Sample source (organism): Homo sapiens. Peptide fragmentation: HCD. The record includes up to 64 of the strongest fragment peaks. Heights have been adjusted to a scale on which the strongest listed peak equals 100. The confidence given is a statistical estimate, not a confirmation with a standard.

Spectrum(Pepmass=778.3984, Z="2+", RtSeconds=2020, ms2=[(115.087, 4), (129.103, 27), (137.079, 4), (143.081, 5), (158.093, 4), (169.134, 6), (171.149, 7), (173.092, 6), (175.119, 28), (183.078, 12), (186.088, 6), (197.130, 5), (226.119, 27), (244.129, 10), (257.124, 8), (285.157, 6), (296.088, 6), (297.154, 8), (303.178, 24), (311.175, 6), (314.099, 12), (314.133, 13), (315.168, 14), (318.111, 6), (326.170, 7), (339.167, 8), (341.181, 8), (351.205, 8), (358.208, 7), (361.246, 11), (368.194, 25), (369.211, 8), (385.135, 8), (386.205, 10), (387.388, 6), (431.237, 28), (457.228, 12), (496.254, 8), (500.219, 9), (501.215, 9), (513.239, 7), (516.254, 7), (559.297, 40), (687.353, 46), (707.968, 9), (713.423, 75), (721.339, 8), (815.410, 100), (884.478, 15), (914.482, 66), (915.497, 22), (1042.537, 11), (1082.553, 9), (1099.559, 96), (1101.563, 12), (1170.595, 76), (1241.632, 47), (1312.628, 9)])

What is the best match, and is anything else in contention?
#1 ATAAAAGQVQQQQQR [0.99]

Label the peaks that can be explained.
115.09 -> internal AA-28 | 143.08 -> internal AA | 158.09 -> y1-17 | 173.09 -> b2 | 175.12 -> y1 | 186.09 -> internal GQ | 226.12 -> b3-18 | 244.13 -> b3 | 257.12 -> internal QQ | 285.16 -> internal GQV | 297.15 -> b4-18 | 303.18 -> y2 | 315.17 -> b4 | 358.21 -> a5 | 368.19 -> b5-18 | 386.21 -> b5 | 431.24 -> y3 | 496.25 -> b7-18 | 513.24 -> internal QQQQ | 559.30 -> y4 | 687.35 -> y5 | 815.41 -> y6 | 914.48 -> y7 | 1042.54 -> y8 | 1099.56 -> y9 | 1170.60 -> y10 | 1241.63 -> y11

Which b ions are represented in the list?
b2, b3, b4 and b5.

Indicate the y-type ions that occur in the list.
y1, y2, y3, y4, y5, y6, y7, y8, y9, y10 and y11.

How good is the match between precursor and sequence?
m/z calculated: 778.4004. Resulting error: -2.6 ppm.